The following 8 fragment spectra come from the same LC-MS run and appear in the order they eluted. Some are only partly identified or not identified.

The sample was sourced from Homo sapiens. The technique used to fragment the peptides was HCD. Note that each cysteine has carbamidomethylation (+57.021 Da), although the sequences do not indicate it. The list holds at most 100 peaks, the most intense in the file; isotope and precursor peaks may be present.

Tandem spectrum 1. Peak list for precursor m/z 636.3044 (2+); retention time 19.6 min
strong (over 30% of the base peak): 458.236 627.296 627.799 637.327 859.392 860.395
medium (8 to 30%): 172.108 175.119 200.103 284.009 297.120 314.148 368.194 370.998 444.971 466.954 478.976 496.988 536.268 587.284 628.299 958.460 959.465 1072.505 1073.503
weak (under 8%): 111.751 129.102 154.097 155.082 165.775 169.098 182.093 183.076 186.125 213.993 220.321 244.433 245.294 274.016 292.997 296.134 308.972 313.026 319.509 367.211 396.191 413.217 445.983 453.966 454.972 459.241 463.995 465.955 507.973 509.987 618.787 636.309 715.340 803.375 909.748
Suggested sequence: QANVGSQEPADR
Est. probability: 0.99
Could also be: none found
Molecular formula: C50H82N18O21
Theoretical neutral mass: 1270.5902 Da
Mass error: +3.2 ppm
Backbone bonds with an ion: 7 of 11
Residues the ladder does not order: Q1-A2, G5-S6, P9-D11
Ions assigned:
- y1, 175.119
- y4, 458.236
- y5, 587.284
- y6, 715.340
- y8, 859.392
- y9, 958.460
- y10, 1072.505
- b2, 200.103
- b3, 314.148
- b4, 413.217
- b2-H2O, 182.093
- b2-NH3, 183.076
- b3-H2O, 296.134
- b3-NH3, 297.120
- b4-NH3, 396.191
- a2, 172.108
- precursor-H2O++, 627.296
- precursor++, 636.309
- int. PA, 169.098
- y4 isotope, 459.241
- precursor-H2O++ isotope, 627.799
- precursor-H2O++ 2nd isotope, 628.299
- y8 isotope, 860.395
- y9 isotope, 959.465
- y10 isotope, 1073.503

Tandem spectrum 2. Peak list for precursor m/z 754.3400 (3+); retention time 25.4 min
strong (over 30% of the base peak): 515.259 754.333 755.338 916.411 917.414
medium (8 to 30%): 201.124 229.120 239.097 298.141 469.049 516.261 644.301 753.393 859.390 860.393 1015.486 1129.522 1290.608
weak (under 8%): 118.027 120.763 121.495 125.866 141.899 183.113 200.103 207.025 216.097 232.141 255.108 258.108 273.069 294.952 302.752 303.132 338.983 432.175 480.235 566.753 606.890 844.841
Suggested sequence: EVSSQESN[+0.9840]AQANVGSQEPADRG
Est. probability: 0.40
Could also be: EVSSQ[+0.9840]ESNAQANVGSQEPADRG (0.20); EVSSQESNAQ[+0.9840]ANVGSQEPADRG (0.15); EVSSQESNAQANVGSQEPADRG with an M+1 precursor (0.05)
Ions assigned for the leading candidate:
- y2, 232.141
- y5, 515.259
- y6, 644.301
- y8, 859.390
- y9, 916.411
- y10, 1015.486
- y11, 1129.522
- b2, 229.120
- b3-H2O, 298.141
- a2, 201.124
- precursor+++, 754.333
- int. AQ, 200.103
- int. SQ, 216.097
- int. QE, 258.108
- int. SSQ, 303.132
- int. SSQE, 432.175
- y5 isotope, 516.261
- y8 isotope, 860.393
- y9 isotope, 917.414

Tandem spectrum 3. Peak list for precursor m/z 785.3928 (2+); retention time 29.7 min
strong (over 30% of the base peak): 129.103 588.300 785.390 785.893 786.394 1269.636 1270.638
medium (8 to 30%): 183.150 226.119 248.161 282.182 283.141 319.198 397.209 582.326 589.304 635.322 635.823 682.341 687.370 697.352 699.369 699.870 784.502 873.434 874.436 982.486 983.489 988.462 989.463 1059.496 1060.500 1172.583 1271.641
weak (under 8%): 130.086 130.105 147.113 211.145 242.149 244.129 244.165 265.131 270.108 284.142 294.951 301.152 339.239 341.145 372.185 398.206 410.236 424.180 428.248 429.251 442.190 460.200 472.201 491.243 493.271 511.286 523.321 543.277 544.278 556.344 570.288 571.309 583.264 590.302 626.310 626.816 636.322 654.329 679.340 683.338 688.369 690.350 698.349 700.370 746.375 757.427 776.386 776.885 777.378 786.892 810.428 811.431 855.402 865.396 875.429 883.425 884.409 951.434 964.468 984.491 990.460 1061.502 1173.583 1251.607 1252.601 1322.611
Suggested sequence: GDKPLADGEVPGDATK
Est. probability: 0.99
Could also be: none found
Molecular formula: C66H108N18O26
Theoretical neutral mass: 1568.7682 Da
Mass error: +1.8 ppm
Backbone bonds with an ion: 12 of 15
Residues the ladder does not order: G1-D2, G8-E9, G12-D13
Ions assigned:
- y1, 147.113
- y2, 248.161
- y3, 319.198
- y5, 491.243
- y6, 588.300
- y7, 687.370
- y9, 873.434
- y10, 988.462
- y11, 1059.496
- y12, 1172.583
- y13, 1269.636
- y13++, 635.322
- y14++, 699.369
- b3, 301.152
- b4, 398.206
- b5, 511.286
- b6, 582.326
- b7, 697.352
- b9, 883.425
- b10, 982.486
- y1-H2O, 129.103
- y1-NH3, 130.086
- y6-H2O, 570.288
- y13-H2O++, 626.310
- b3-H2O, 283.141
- b7-H2O, 679.340
- b10-H2O, 964.468
- precursor-H2O++, 776.386
- precursor-NH3++, 776.885
- precursor++, 785.390
- int. PL-CO, 183.150
- int. PL, 211.145
- int. DK, 244.129
- int. PGD, 270.108
- int. PLA, 282.182
- int. KPL, 339.239
- int. PGDA, 341.145
- int. PLAD, 397.209
- y1-H2O isotope, 130.105
- b3-H2O isotope, 284.142
- y6 isotope, 589.304
- y6 2nd isotope, 590.302
- y13-H2O++ isotope, 626.816
- y13++ isotope, 635.823
- y13++ 2nd isotope, 636.322
- y7 isotope, 688.369
- b7 isotope, 698.349
- y14++ isotope, 699.870
- y14++ 2nd isotope, 700.370
- precursor++ isotope, 785.893
- precursor++ 2nd isotope, 786.394
- precursor++ 3rd isotope, 786.892
- y9 isotope, 874.436
- b10 isotope, 983.489
- b10 2nd isotope, 984.491
- y10 isotope, 989.463
- y10 2nd isotope, 990.460
- y11 isotope, 1060.500
- y11 2nd isotope, 1061.502
- y12 isotope, 1173.583
- y13 isotope, 1270.638
- y13 2nd isotope, 1271.641

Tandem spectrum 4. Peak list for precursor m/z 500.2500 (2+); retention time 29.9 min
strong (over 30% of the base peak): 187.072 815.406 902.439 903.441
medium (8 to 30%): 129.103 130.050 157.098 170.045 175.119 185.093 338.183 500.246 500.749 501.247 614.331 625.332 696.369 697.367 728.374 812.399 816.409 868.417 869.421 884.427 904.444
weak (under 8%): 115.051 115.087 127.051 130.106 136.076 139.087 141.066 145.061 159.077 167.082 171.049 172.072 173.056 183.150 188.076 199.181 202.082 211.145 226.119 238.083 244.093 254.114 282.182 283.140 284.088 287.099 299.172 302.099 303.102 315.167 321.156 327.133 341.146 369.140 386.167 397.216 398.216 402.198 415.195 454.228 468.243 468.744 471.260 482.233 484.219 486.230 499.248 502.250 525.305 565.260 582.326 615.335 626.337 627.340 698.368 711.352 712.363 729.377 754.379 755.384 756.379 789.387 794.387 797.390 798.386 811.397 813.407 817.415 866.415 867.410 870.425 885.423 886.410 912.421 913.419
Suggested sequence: PSSNLYYR
Est. probability: 0.99
Could also be: none found
Molecular formula: C45H66N12O14
Theoretical neutral mass: 998.4821 Da
Mass error: +3.3 ppm
Backbone bonds with an ion: 6 of 7
Residues the ladder does not order: L5-Y6
Ions assigned:
- y1, 175.119
- y2, 338.183
- y4, 614.331
- y5, 728.374
- y6, 815.406
- y7, 902.439
- b2, 185.093
- b4, 386.167
- y2-NH3, 321.156
- y3-NH3, 484.219
- y5-NH3, 711.352
- y6-H2O, 797.390
- y6-NH3, 798.386
- y7-H2O, 884.427
- b2-H2O, 167.082
- b3-H2O, 254.114
- b4-NH3, 369.140
- a2, 157.098
- int. SN, 202.082
- int. SNL, 315.167
- int. YY, 327.133
- int. SSNL, 402.198
- immonium Y, 136.076
- y4 isotope, 615.335
- y5 isotope, 729.377
- y6 isotope, 816.409
- y6 2nd isotope, 817.415
- y7-H2O isotope, 885.423
- y7 isotope, 903.441
- y7 2nd isotope, 904.444

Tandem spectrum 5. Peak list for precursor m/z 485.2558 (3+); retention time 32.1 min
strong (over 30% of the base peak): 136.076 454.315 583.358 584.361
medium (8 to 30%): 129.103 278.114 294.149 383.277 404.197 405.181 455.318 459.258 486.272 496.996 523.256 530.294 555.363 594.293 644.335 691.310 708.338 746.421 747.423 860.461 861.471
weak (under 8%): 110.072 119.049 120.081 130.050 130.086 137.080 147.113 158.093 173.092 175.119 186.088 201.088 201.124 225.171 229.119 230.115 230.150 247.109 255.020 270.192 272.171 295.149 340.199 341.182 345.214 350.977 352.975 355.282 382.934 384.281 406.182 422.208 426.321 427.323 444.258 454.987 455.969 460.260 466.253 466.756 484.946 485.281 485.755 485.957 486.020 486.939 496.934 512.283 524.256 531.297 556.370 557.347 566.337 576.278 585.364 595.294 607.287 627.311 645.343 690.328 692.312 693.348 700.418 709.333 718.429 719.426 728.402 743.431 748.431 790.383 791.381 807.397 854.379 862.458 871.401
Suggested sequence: RLLAEYNATQM[+15.9949]K
Est. probability: 0.99
Could also be: none found
Molecular formula: C62H104N18O20S
Theoretical neutral mass: 1452.7395 Da
Mass error: +4.2 ppm
Backbone bonds with an ion: 10 of 11
Residues the ladder does not order: R1-L2
Ions assigned:
- y1, 147.113
- y2, 294.149
- y3, 422.208
- y4, 523.256
- y5, 594.293
- y6, 708.338
- y7, 871.401
- b2, 270.192
- b3, 383.277
- b4, 454.315
- b5, 583.358
- b6, 746.421
- b7, 860.461
- b8++, 466.253
- y1-H2O, 129.103
- y1-NH3, 130.086
- y2-CH4SO, 230.150
- y3-H2O, 404.197
- y3-NH3, 405.181
- y4-CH4SO, 459.258
- y5-CH4SO, 530.294
- y5-H2O, 576.278
- y6-CH4SO, 644.335
- y6-H2O, 690.328
- y6-NH3, 691.310
- y7-CH4SO, 807.397
- y7-NH3, 854.379
- b5-NH3, 566.337
- a3, 355.282
- a4, 426.321
- a5, 555.363
- a6, 718.429
- int. NA-CO, 158.093
- int. AT, 173.092
- int. NA, 186.088
- int. AE, 201.088
- int. TQ, 230.115
- int. YN, 278.114
- immonium Y, 136.076
- immonium Y isotope, 137.080
- y2 isotope, 295.149
- b3 isotope, 384.281
- y3-NH3 isotope, 406.182
- a4 isotope, 427.323
- b4 isotope, 455.318
- y4-CH4SO isotope, 460.260
- b8++ isotope, 466.756
- y4 isotope, 524.256
- y5-CH4SO isotope, 531.297
- a5 isotope, 556.370
- b5 isotope, 584.361
- b5 2nd isotope, 585.364
- y5 isotope, 595.294
- y6-CH4SO isotope, 645.343
- y6-NH3 isotope, 692.312
- a6 isotope, 719.426
- b6 isotope, 747.423
- b6 2nd isotope, 748.431
- b7 isotope, 861.471

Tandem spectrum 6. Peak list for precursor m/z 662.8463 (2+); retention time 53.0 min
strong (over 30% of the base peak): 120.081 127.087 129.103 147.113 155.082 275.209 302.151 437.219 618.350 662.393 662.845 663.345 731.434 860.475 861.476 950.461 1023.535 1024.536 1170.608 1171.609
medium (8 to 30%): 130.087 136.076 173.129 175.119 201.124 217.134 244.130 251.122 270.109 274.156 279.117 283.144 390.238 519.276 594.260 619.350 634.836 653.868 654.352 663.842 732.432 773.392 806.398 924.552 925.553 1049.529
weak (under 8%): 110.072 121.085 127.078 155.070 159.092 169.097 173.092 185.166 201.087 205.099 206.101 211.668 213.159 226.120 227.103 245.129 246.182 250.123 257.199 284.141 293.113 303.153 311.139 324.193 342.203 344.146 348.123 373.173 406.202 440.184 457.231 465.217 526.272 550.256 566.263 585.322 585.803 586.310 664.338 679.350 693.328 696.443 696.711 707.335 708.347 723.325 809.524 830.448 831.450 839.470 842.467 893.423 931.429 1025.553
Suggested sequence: GPFYEIVEDKK
Est. probability: 0.99
Could also be: none found
Molecular formula: C62H93N13O19
Theoretical neutral mass: 1323.6711 Da
Mass error: +5.3 ppm
Backbone bonds with an ion: 9 of 10
Residues the ladder does not order: G1-P2
Ions assigned:
- y1, 147.113
- y2, 275.209
- y3, 390.238
- y4, 519.276
- y5, 618.350
- y6, 731.434
- y7, 860.475
- y8, 1023.535
- y9, 1170.608
- y9++, 585.803
- b2, 155.082
- b3, 302.151
- b4, 465.217
- b5, 594.260
- b6, 707.335
- b7, 806.398
- y1-H2O, 129.103
- y1-NH3, 130.087
- y2-H2O, 257.199
- y7-H2O, 842.467
- b3-H2O, 284.141
- a2, 127.087
- a3, 274.156
- a4, 437.219
- a5, 566.263
- a6, 679.350
- precursor++, 662.845
- int. IV-CO, 185.166
- int. IV, 213.159
- int. PF-CO, 217.134
- int. DK, 244.130
- int. PF, 245.129
- int. FY-CO, 283.144
- int. YE, 293.113
- int. FY, 311.139
- int. EIV-H2O, 324.193
- int. EIV, 342.203
- int. VED, 344.146
- int. EDK, 373.173
- int. FYE, 440.184
- int. IVED, 457.231
- immonium F, 120.081
- immonium Y, 136.076
- immonium F isotope, 121.085
- b3 isotope, 303.153
- y9++ isotope, 586.310
- y5 isotope, 619.350
- precursor++ isotope, 663.345
- precursor++ 2nd isotope, 663.842
- precursor++ 3rd isotope, 664.338
- y6 isotope, 732.432
- y7 isotope, 861.476
- y8 isotope, 1024.536
- y9 isotope, 1171.609

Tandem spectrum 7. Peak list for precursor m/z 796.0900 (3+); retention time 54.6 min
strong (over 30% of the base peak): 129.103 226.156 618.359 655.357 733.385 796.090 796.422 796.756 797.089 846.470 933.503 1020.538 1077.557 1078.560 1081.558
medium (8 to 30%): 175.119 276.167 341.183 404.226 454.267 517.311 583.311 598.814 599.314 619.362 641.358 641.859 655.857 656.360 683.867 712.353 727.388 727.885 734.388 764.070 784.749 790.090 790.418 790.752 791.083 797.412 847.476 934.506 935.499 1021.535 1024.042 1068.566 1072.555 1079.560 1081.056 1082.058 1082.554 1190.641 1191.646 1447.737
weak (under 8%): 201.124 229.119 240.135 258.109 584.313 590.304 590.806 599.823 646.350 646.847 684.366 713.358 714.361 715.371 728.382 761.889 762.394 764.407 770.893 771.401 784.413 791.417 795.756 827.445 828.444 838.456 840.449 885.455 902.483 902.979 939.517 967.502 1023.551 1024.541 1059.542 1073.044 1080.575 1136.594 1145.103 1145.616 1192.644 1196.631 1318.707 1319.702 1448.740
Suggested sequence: PKDLEEKVEQLGSSLDTLQTR
Est. probability: 0.99
Could also be: none found
Molecular formula: C101H172N28O38
Theoretical neutral mass: 2385.2387 Da
Mass error: +4.0 ppm
Backbone bonds with an ion: 20 of 20
Residues the ladder does not order: none
Ions assigned:
- y1, 175.119
- y2, 276.167
- y3, 404.226
- y4, 517.311
- y5, 618.359
- y6, 733.385
- y7, 846.470
- y8, 933.503
- y9, 1020.538
- y10, 1077.557
- y11, 1190.641
- y12, 1318.707
- y13, 1447.737
- y16++, 902.483
- y18++, 1023.551
- y19++, 1081.056
- y20++, 1145.103
- b2, 226.156
- b3, 341.183
- b4, 454.267
- b5, 583.311
- b6, 712.353
- b7, 840.449
- b8, 939.517
- b9, 1068.566
- b10++, 598.814
- b11++, 655.357
- b12++, 683.867
- b13++, 727.388
- b14++, 770.893
- b15++, 827.445
- y10-H2O, 1059.542
- b10-NH3++, 590.304
- b11-H2O++, 646.350
- b11-NH3++, 646.847
- b14-H2O++, 761.889
- precursor-H2O+++, 790.090
- precursor-NH3+++, 790.418
- precursor+++, 796.090
- int. SL, 201.124
- int. DL, 229.119
- int. EQ, 258.109
- b5 isotope, 584.313
- b10-NH3++ isotope, 590.806
- b10++ isotope, 599.314
- y5 isotope, 619.362
- b11++ isotope, 655.857
- b11++ 2nd isotope, 656.360
- b12++ isotope, 684.366
- b6 isotope, 713.358
- b13++ isotope, 727.885
- b13++ 2nd isotope, 728.382
- y6 isotope, 734.388
- b14-H2O++ isotope, 762.394
- b14++ isotope, 771.401
- precursor-NH3+++ isotope, 790.752
- precursor-NH3+++ 2nd isotope, 791.083
- precursor-NH3+++ 3rd isotope, 791.417
- precursor+++ isotope, 796.422
- precursor+++ 2nd isotope, 796.756
- precursor+++ 3rd isotope, 797.089
- y7 isotope, 847.476
- y16++ isotope, 902.979
- y8 isotope, 934.506
- y9 isotope, 1021.535
- y10 isotope, 1078.560
- y10 2nd isotope, 1079.560
- y19++ isotope, 1081.558
- y19++ 2nd isotope, 1082.058
- y19++ 3rd isotope, 1082.554
- y11 isotope, 1191.646
- y11 2nd isotope, 1192.644
- y12 isotope, 1319.702
- y13 isotope, 1448.740

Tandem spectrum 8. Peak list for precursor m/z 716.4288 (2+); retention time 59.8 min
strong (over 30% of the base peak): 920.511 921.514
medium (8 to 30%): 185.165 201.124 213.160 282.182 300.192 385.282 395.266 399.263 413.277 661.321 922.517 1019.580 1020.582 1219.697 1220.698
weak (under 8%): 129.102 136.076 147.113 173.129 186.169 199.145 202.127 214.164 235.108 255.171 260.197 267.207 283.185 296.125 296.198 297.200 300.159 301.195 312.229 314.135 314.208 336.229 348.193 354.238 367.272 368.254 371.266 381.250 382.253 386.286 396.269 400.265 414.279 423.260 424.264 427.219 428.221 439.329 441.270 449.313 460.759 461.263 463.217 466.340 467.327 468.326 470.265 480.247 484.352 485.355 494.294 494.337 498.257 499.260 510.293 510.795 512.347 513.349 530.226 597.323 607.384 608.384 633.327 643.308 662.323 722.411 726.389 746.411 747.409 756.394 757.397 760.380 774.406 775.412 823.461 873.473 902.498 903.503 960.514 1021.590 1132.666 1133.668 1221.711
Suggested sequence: VLSLVPTDLAYLK
Est. probability: 0.99
Could also be: none found
Molecular formula: C68H114N14O19
Theoretical neutral mass: 1430.8385 Da
Mass error: +3.2 ppm
Backbone bonds with an ion: 11 of 12
Residues the ladder does not order: V1-L2
Ions assigned:
- y1, 147.113
- y2, 260.197
- y3, 423.260
- y4, 494.294
- y5, 607.384
- y6, 722.411
- y7, 823.461
- y8, 920.511
- y8++, 460.759
- y9, 1019.580
- y9++, 510.293
- y10, 1132.666
- y11, 1219.697
- b2, 213.160
- b3, 300.192
- b4, 413.277
- b5, 512.347
- y1-H2O, 129.102
- y8-H2O, 902.498
- b3-H2O, 282.182
- b4-H2O, 395.266
- b5-H2O, 494.337
- a2, 185.165
- a4, 385.282
- a5, 484.352
- int. LS-CO, 173.129
- int. LS, 201.124
- int. AY, 235.108
- int. PTD-H2O, 296.125
- int. LSL-H2O, 296.198
- int. DLA, 300.159
- int. PTD, 314.135
- int. LSL, 314.208
- int. LAY, 348.193
- int. PTDL, 427.219
- int. DLAY, 463.217
- int. PTDLA, 498.257
- int. PTDLAY, 661.321
- immonium Y, 136.076
- a2 isotope, 186.169
- int. LS isotope, 202.127
- b2 isotope, 214.164
- b3-H2O isotope, 283.185
- int. LSL-H2O isotope, 297.200
- b3 isotope, 301.195
- a4 isotope, 386.286
- b4-H2O isotope, 396.269
- b4 isotope, 414.279
- y3 isotope, 424.264
- int. PTDL isotope, 428.221
- y8++ isotope, 461.263
- a5 isotope, 485.355
- int. PTDLA isotope, 499.260
- y9++ isotope, 510.795
- b5 isotope, 513.349
- y5 isotope, 608.384
- int. PTDLAY isotope, 662.323
- y8-H2O isotope, 903.503
- y8 isotope, 921.514
- y8 2nd isotope, 922.517
- y9 isotope, 1020.582
- y9 2nd isotope, 1021.590
- y10 isotope, 1133.668
- y11 isotope, 1220.698
- y11 2nd isotope, 1221.711